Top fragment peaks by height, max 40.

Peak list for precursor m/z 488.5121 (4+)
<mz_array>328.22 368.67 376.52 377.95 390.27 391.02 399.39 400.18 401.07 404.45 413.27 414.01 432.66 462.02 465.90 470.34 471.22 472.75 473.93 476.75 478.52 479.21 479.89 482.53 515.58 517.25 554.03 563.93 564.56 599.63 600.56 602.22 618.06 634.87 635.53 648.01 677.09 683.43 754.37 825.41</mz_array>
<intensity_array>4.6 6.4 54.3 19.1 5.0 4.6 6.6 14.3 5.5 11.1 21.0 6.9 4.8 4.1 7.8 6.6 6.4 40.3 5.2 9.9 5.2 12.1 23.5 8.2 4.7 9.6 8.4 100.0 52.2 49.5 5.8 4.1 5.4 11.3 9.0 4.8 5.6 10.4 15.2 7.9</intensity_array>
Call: M(ox)GHIDLAAPVAHIWYLK (fairly confident)
Mods: oxidation on M1 | Elemental formula: C92H139N23O22S | Error: +0.4 ppm | Bond coverage: 5 of 16 | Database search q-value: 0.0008
Fragment ions: [(465.90, "y7++"), (515.58, "y8++ +V"), (563.93, "y9++ +P"), (376.52, "y9+++"), (599.63, "y10++ +A"), (400.18, "y10+++"), (634.87, "y11++ +A"), (683.43, "b6"), (754.37, "b7 +A"), (377.95, "b7++"), (825.41, "b8 +A"), (413.27, "b8++"), (404.45, "b8-H2O++")]

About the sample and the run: The study covers Bathymodiolus thermophilus and Bathymodiolus azoricus. Sample details: material: gill tissue. The digestion used trypsin. Fragments were measured at unit resolution, so match them within 0.5 m/z.